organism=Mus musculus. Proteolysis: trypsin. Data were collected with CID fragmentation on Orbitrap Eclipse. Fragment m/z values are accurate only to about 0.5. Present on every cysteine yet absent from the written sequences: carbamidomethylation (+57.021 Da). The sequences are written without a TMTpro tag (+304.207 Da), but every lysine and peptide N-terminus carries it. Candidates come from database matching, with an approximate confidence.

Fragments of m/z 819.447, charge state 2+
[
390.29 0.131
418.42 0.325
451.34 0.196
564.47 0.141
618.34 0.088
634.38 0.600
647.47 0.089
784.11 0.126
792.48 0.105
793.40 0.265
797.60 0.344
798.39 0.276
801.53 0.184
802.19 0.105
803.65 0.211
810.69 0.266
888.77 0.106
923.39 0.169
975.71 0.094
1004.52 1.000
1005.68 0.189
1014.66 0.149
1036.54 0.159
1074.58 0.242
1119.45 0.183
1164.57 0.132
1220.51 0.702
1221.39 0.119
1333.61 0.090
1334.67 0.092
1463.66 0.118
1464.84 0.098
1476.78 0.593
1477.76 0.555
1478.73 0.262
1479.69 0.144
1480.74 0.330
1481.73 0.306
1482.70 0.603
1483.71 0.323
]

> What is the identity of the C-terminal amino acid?
Arginine (R).

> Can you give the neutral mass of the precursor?
1636.879 Da, i.e. (m/z − 1.00728) × 2.

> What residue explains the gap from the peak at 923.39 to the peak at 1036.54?
A residue mass of 113.08, that of leucine or isoleucine (L/I), matches the observed gap of 113.15.

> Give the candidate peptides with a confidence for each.
ITDGTMLQAVER (confidence 99%)

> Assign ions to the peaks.
y9 at 1004.52, y10 at 1119.45, y11 at 1220.51, b1 at 418.42, b3 at 634.38, b5 at 792.48, b6 at 923.39, b7 at 1036.54, b8 at 1164.57, b10 at 1334.67, b11 at 1463.66, a1 at 390.29, precursor-H2O++ at 810.69, y9 isotope at 1005.68, y11 isotope at 1221.39, b11 isotope at 1464.84

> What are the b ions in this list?
b1, b3, b5, b6, b7, b8, b10 and b11.